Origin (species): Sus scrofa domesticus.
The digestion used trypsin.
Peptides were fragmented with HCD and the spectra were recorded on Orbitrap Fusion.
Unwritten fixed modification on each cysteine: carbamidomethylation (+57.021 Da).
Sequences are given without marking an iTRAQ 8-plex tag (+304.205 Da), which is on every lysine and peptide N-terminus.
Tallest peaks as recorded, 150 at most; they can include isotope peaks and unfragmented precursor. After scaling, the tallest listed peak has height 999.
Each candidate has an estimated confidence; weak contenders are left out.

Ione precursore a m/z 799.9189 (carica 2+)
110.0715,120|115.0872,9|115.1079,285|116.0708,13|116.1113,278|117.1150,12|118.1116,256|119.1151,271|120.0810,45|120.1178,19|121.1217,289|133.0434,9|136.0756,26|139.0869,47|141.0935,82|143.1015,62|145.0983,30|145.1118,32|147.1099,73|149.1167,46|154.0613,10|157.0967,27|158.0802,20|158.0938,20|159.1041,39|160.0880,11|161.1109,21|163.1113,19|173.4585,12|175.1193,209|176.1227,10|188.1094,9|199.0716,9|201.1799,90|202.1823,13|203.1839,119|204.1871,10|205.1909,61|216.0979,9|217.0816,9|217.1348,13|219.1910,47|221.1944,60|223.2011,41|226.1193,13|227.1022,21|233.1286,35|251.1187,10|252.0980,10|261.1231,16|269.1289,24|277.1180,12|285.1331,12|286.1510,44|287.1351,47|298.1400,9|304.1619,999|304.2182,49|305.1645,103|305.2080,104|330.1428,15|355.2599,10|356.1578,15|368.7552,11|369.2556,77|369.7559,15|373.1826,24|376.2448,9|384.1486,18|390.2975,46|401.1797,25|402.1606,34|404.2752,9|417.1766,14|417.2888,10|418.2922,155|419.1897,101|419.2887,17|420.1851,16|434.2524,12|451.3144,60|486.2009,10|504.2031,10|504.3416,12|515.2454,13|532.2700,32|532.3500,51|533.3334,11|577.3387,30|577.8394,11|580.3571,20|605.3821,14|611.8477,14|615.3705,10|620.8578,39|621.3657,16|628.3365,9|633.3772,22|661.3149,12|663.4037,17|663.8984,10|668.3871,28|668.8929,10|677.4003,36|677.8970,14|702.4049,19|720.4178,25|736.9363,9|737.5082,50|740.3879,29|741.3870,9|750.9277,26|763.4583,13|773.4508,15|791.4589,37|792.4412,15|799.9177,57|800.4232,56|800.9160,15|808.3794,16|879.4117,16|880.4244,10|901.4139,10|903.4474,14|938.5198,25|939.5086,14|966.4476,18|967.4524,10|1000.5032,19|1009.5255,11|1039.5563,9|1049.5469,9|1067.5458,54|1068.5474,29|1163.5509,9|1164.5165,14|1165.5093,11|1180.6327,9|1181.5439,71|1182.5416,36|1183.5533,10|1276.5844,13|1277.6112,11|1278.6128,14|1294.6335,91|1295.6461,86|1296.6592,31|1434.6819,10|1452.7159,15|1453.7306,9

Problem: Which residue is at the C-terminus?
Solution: The residue is arginine (R).

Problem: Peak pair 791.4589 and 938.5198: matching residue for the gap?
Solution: Gap 147.0609: phenylalanine (F), residue mass 147.0684.

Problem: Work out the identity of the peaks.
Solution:
* 175.12 = y1+ +R
* 304.16 = y2+ +E
* 419.19 = y3+ +N(+0.98)
* 532.27 = y4+ +L
* 661.31 = y5+ +E
* 808.38 = y6+ +F
* 879.41 = y7+ +A
* 966.45 = y8+ +S
* 1181.54 = y10+ +NT
* 418.29 = b1+ +I
* 532.35 = b2+ +N
* 633.38 = b3+ +T
* 720.42 = b4+ +S
* 791.46 = b5+ +A
* 938.52 = b6+ +F
* 1067.55 = b7+ +E
* 1180.63 = b8+ +L
* 158.09 = y1-NH3+
* 286.15 = y2-H2O+
* 287.14 = y2-NH3+
* 401.18 = y3-H2O+
* 402.16 = y3-NH3+
* 515.25 = y4-NH3+
* 1163.55 = y10-H2O+
* 1164.52 = y10-NH3+
* 615.37 = b3-H2O+
* 702.40 = b4-H2O+
* 773.45 = b5-H2O+
* 1049.55 = b7-H2O+
* 390.30 = a1+
* 504.34 = a2+
* 605.38 = a3+
* 763.46 = a5+
* 799.92 = prec++
* 216.10 = int(NT)
* 277.12 = int(FE)
* 115.11 = tag reporter
* 116.11 = tag reporter
* 117.12 = tag reporter
* 118.11 = tag reporter
* 119.12 = tag reporter
* 120.12 = tag reporter
* 121.12 = tag reporter
* 176.12 = y1+ iso1
* 305.16 = y2+ iso1
* 800.42 = prec++ iso1
* 967.45 = y8+ iso1
* 1068.55 = b7+ iso1
* 1182.54 = y10+ iso1
* 1183.55 = y10+ iso2

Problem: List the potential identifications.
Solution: INTSAFELN(+0.98)ER, confident